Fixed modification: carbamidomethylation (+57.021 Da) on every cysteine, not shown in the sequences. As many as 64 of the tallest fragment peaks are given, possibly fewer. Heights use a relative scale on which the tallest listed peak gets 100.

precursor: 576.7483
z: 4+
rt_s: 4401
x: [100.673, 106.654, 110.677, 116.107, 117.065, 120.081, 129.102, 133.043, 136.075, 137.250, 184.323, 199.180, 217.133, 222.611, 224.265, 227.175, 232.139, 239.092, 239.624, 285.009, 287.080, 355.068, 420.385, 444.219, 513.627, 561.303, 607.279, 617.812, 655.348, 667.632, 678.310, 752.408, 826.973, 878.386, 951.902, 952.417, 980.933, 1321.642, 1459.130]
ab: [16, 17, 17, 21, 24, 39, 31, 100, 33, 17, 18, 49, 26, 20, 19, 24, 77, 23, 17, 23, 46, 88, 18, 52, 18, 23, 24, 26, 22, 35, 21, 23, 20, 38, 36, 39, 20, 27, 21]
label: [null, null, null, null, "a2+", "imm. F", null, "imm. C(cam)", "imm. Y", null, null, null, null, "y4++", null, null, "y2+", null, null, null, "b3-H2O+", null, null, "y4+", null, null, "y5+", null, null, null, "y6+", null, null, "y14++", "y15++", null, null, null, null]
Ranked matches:
1. GSCPFGGNCFYK[GG]HAYPDGR (90%)
Elemental formula: C100H138N30O30S2; Monoisotopic mass: 2302.9637 Da; Precursor mass error: +0.2 ppm; Share of listed intensity explained: 42%; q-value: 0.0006; From protein: E3 ubiquitin-protein ligase makorin-1 (MKRN1, Q9UHC7); Residues: 378-396; Precursor neutral mass: 2302.964 Da; Order not shown by the fragments: G1-P4, G6-H13, P16-D17, G18-R19

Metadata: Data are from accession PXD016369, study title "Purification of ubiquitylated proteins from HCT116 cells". Sample: Homo sapiens. Sample conditions: strain: HCT116; material: cells; health: colon carcinoma; treatment: untreated; dose: 0 M; time: 0 min; extract: di-Gly peptide enrichment of TUBE-captured ubiquitylated proteins. Digestion was done with trypsin. Instrument = Q Exactive.